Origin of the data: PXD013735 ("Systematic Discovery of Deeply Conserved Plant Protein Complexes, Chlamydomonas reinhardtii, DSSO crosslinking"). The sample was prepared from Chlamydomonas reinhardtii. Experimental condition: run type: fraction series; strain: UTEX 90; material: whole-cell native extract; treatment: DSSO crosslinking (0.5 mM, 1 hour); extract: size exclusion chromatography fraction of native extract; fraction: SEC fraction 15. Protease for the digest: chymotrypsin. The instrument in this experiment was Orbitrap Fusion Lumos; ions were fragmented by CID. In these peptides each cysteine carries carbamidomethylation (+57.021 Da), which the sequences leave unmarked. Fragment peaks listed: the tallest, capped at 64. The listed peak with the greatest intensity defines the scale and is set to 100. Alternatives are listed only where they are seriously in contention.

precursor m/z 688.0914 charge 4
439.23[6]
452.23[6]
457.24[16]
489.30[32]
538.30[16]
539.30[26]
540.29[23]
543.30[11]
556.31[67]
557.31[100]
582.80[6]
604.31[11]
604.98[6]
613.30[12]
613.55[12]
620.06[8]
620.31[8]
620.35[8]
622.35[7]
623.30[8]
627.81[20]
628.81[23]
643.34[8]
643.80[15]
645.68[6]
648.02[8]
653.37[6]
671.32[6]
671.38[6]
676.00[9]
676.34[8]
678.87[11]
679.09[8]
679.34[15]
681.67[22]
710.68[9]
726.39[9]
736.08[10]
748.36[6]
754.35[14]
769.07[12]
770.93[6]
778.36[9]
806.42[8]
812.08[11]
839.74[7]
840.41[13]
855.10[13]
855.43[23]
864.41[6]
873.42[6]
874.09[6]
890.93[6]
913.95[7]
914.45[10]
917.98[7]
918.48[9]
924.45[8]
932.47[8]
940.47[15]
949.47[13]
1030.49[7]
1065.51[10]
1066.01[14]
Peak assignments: 489.30: y5+, 620.35: y6+ +M, 806.42: y8+ +DA, 452.23: y9++ +P, 769.07: y21+++, 812.08: y22+++ +E, 855.10: y23+++ +E, 873.42: b15++, 1065.51: b19++, 710.68: b19+++, 754.35: b20+++ +M, 839.74: b23+++ +GAK, 864.41: b15-H2O++, 855.43: y23+++ isotope, 1066.01: b19++ isotope
Candidates, best first:
1) ADEEEIEEEVKKKSTTPDAMGAKTL (0.90)
Precursor error: -0.4 ppm
Bond coverage: 9 of 24
Source protein: proline--tRNA ligase (CHLRE_10g429100v5, A0A2K3D9Q8)
Position in protein: 490-514
Species: Chlamydomonas reinhardtii
Observed mass: 2748.336 Da
Stretches of unproven order: A1-D2, E5-T15, D18-A19, G21-K23, T24-L25